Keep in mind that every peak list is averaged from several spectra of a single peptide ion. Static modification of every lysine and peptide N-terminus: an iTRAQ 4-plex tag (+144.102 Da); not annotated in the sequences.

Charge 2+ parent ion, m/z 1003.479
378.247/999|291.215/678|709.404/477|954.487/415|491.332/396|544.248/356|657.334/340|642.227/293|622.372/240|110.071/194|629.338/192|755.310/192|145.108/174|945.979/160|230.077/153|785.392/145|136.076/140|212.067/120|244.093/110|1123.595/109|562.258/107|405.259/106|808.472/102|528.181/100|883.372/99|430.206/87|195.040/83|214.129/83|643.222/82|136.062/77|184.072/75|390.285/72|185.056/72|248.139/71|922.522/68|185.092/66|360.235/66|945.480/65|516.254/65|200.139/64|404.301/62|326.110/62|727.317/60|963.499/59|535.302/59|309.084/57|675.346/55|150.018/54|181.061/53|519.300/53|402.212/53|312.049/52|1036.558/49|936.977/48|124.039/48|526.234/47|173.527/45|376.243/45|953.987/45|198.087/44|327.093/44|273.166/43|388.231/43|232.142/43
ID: SS[Phospho]ENIQSNNVSMISK
Confidence in the match: 85%
Other possibilities: S[Phospho]SENIQSNNVSMISK (15%)
Modifications: phosphorylation on S2; Molecular formula: C73[13C]6H137N22[15N]2O32PS; Matched intensity: 65%; Residues the ladder does not order: S2-E3
Identified fragments, assuming the first: 145.11 whole tag, 232.14 b1, 244.09 int(EN), 291.22 y1, 360.24 y2-H2O, 378.25 y2, 430.21 b3-H3PO4, 491.33 y3, 528.18 b3, 544.25 b4-H3PO4, 622.37 y4, 642.23 b4, 643.22 b4 M+1, 657.33 b5-H3PO4, 709.40 y5, 727.32 a5, 755.31 b5, 785.39 b6-H3PO4, 808.47 y6, 883.37 b6, 922.52 y7, 954.49 precursor-H3PO4++, 1036.56 y8, 1123.60 y9

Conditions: The sample was prepared from Plasmodium falciparum. The data were collected using HCD fragmentation.